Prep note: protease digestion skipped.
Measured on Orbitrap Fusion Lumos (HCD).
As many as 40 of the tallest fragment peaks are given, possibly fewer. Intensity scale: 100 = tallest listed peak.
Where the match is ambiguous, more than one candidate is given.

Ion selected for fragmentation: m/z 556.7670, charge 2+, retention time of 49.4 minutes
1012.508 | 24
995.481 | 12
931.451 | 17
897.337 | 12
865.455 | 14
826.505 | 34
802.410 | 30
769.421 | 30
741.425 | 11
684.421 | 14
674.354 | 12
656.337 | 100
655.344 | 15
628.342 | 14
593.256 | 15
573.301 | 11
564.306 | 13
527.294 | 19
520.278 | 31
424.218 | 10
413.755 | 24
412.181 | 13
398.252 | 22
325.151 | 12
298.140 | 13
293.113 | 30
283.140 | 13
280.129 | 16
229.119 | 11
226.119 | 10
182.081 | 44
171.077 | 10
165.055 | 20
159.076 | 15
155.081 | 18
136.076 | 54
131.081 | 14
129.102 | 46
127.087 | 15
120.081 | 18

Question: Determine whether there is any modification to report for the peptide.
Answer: No.

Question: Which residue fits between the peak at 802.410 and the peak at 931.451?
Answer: That is a gap of 129.041, so it matches glutamate (E) (residue mass 129.043).

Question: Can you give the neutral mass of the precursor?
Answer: The expression (m/z − 1.00728) × 2 evaluates to 1111.519 Da.

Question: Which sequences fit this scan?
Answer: KLYDPGQEY - 99%

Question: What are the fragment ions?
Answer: immonium Y = 136.08 | y1 = 182.08 | int(PGQ) = 283.14 | y2-H2O = 293.11 | int(PGQE) = 412.18 | b4 = 520.28 | y5 = 593.26 | b6-H2O = 656.34 | b6 = 674.35 | b7 = 802.41 | b8 = 931.45

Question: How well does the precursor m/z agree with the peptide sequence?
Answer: The expected m/z is 556.7666, making the error +0.8 ppm.

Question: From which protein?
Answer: Rho GTPase-activating protein 29 (ARHGAP29, Q52LW3), residues 455 to 463.

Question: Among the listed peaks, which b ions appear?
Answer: b4, b6, b7 and b8.